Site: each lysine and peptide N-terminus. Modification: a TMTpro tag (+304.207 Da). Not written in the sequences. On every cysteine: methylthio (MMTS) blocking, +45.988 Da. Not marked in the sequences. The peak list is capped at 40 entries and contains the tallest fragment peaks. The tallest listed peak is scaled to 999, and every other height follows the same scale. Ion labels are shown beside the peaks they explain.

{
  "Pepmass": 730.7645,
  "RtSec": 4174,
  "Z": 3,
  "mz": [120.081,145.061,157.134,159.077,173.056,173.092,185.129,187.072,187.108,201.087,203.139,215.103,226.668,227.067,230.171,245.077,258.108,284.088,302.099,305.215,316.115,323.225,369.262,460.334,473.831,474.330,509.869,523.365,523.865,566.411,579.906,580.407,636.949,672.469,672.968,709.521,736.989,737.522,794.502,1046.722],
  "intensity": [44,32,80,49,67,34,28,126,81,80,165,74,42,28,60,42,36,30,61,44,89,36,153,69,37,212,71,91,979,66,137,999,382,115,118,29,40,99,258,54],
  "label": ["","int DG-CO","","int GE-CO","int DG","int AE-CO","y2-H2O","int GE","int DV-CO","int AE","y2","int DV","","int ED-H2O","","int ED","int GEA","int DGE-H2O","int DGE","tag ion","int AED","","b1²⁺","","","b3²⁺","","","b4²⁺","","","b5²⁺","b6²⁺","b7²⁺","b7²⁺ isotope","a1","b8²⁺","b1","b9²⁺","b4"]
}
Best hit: KPLVIIAEDVDGEAL
Estimated confidence: 99%
Mods: only the fixed ones
Elemental formula: C87[13C]14H170N18[15N]4O30
Precursor error: -4.0 ppm
Intensity explained: 86%
Backbone bonds with an ion: 9 of 14
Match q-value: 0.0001
Species: Homo sapiens
Cleavage: one end was not made by the enzyme

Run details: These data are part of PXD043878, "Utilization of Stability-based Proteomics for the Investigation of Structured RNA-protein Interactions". The specimen is from Homo sapiens. Conditions of this sample: strain: LNCaP; material: nuclear lysate. The peptides come from proteins digested with trypsin. Instrument and fragmentation method: Orbitrap Exploris 480, HCD.